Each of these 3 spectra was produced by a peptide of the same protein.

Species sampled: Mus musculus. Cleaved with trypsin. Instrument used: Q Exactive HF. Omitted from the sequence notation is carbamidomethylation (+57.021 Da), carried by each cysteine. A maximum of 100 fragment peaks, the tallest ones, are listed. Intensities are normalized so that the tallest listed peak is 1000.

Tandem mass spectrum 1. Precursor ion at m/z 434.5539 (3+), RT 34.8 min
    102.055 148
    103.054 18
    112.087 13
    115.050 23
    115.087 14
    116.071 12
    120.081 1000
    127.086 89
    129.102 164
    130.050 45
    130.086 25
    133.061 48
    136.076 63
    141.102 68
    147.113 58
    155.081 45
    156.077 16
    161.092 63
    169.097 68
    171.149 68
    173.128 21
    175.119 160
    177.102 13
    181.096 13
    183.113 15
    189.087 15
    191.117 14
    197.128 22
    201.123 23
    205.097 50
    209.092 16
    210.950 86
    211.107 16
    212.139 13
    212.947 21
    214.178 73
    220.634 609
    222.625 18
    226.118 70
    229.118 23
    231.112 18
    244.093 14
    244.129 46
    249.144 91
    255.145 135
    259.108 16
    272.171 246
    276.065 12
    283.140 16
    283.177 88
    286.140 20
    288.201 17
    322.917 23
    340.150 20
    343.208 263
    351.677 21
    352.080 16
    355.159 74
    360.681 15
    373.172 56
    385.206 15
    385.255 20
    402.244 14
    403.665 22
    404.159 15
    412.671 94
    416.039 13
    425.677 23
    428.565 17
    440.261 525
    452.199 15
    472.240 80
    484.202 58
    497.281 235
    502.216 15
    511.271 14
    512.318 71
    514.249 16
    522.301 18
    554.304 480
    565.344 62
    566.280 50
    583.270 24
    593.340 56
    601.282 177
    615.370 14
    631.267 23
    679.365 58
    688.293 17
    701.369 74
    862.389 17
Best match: DKEVEFGGPAPR
Confidence: 99%
Fragment annotation: 120.081 (imm. F), 220.634 (y4^2), 440.261 (y4), 554.304 (y6), 343.208 (y3), 272.171 (y2), 497.281 (y5), 601.282 (b5), 175.119 (y1), 102.055 (imm. E), 255.145 (y2-NH3), 249.144 (y5^2), 127.086 (int GP-CO), 472.240 (b4), 355.159 (b3-H2O), 701.369 (y7), 226.118 (b2-H2O), 141.102 (int PA-CO), 169.097 (int PA), 373.172 (b3), 205.097 (int FG), 244.129 (b2), 155.081 (int GP), 583.270 (b5-H2O), 115.050 (int GG), 201.123 (int EV-CO), 229.118 (int EV), 862.389 (b8), 283.140 (int GGPA), 211.107 (int EV-H2O), 112.087 (imm. R-NH3), 177.102 (int FG-CO)

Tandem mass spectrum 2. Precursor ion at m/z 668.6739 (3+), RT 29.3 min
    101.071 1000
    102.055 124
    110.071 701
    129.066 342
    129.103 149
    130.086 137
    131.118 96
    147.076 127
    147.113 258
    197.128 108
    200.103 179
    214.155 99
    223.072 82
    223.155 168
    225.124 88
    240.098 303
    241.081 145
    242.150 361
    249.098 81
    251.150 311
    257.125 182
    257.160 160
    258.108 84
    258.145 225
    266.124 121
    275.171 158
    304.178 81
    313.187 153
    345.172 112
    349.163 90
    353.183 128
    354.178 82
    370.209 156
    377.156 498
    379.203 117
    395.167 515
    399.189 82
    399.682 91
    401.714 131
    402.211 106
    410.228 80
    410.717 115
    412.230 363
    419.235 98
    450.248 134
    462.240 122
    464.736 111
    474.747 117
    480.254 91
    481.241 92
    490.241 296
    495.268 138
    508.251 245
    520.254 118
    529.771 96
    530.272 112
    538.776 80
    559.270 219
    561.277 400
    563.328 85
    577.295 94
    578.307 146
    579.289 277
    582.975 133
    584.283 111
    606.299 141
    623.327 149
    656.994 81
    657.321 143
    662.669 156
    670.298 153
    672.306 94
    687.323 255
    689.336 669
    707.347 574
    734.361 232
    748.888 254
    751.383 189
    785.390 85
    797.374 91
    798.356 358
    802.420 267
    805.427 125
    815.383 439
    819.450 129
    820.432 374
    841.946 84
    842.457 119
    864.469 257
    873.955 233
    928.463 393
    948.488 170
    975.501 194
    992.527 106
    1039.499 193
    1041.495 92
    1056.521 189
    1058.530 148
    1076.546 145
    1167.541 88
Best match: EQHLAQLQQLQQM[Oxidation]HQK
Confidence: 99%
Fragment annotation: 101.071 (imm. Q), 110.071 (imm. H), 689.336 (b6-H2O), 707.347 (b6), 395.167 (b3), 377.156 (b3-H2O), 815.383 (y6), 561.277 (b5-H2O), 928.463 (y7), 820.432 (b7), 412.230 (y3), 242.150 (int QL), 798.356 (y6-NH3), 251.150 (int HL), 240.098 (b2-H2O), 490.241 (b4-H2O), 579.289 (b5), 802.420 (b7-H2O), 147.113 (y1), 864.469 (y7-CH4SO), 687.323 (y5), 748.888 (y12^2), 508.251 (b4), 873.955 (y14^2), 258.145 (y2-NH3), 559.270 (y4), 1039.499 (y8-NH3), 751.383 (y6-CH4SO), 1056.521 (y8), 257.125 (int QQ), 200.103 (int AQ), 948.488 (b8), 223.155 (int HL-CO), 257.160 (y2-H2O), 275.171 (y2), 662.669 (precursor-H2O^3), 370.209 (int QLQ), 313.187 (int LAQ), 670.298 (y5-NH3), 129.103 (y1-H2O), 623.327 (y5-CH4SO), 1058.530 (b9-H2O), 241.081 (b2-NH3), 1076.546 (b9), 495.268 (y4-CH4SO), 130.086 (y1-NH3), 450.248 (int QHLA), 582.975 (y14^3), 401.714 (b7-H2O^2), 805.427 (y13^2), 102.055 (a1), 266.124 (int QH), 520.254 (y8-NH3^2), 474.747 (b8^2), 410.717 (b7^2), 530.272 (b9-H2O^2 iso1), 345.172 (b6-H2O^2), 584.283 (y9-NH3^2), 464.736 (y7^2), 992.527 (y8-CH4SO), 214.155 (int QL-CO), 529.771 (b9-H2O^2), 399.682 (y6-NH3^2), 480.254 (a4), 258.108 (b2), 354.178 (b6^2), 538.776 (b9^2)

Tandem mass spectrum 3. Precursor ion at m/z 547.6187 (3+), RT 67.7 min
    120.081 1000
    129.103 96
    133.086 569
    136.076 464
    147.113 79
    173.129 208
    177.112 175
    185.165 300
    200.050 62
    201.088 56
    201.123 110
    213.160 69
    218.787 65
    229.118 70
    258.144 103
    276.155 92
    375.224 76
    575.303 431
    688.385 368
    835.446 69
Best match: VLSLDDYFIAEVEK
Confidence: 99%
Fragment annotation: 120.081 (imm. F), 136.076 (imm. Y), 575.303 (y5), 688.385 (y6), 185.165 (a2), 173.129 (int LS-CO), 201.123 (int LS), 258.144 (y2-H2O), 129.103 (y1-H2O), 276.155 (y2), 147.113 (y1), 375.224 (y3), 229.118 (int LD), 835.446 (y7), 213.160 (b2), 201.088 (int AE)

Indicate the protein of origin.
YLP motif-containing protein 1 (Ylpm1, Q9R0I7).

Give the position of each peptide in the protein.
EQHLAQLQQLQQMHQK (56-71), DKEVEFGGPAPR (1096-1107), VLSLDDYFIAEVEK (1108-1121).

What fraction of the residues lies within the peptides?
Coverage by residue: 42 of 1386 (3%).